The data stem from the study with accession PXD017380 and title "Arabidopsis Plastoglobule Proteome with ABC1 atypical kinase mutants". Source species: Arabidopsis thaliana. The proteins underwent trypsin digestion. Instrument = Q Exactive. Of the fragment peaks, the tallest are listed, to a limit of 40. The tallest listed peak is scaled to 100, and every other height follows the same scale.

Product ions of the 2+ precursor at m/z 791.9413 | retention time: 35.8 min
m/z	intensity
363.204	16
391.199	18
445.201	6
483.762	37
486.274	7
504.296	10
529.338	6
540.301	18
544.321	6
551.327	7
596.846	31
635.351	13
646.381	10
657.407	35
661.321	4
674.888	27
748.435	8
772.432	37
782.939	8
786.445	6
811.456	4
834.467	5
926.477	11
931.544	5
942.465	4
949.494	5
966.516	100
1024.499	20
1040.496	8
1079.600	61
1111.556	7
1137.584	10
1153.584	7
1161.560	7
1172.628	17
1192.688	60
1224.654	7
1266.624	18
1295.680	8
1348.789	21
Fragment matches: 363.204 [a4] | 391.199 [b4] | 483.762 [y8^2] | 486.274 [b5-H2O] | 540.301 [y9^2] | 596.846 [y10^2] | 646.381 [y11^2] | 657.407 [y6] | 674.888 [y12^2] | 748.435 [y13^2] | 772.432 [y7] | 782.939 [prec-H2O^2] | 811.456 [b7] | 926.477 [b8] | 949.494 [y8-NH3] | 966.516 [y8] | 1079.600 [y9] | 1111.556 [b10] | 1192.688 [y10] | 1224.654 [b11] | 1295.680 [b12] | 1348.789 [y12]
Candidate peptides:
- SFGVLIH(cam)DQGIALR (0.90)
Modifications: carbamidomethylation on H7
Precursor error: +3.4 ppm
Share of listed intensity explained: 77%
Cleavages seen: 11 of 13
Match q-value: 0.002
Protein match: 2-Cys peroxiredoxin BAS1, chloroplastic (BAS1, Q96291)
Taxon: Arabidopsis thaliana
Neutral mass: 1581.868 Da
Order taken from the database: Q9-G10, L13-R14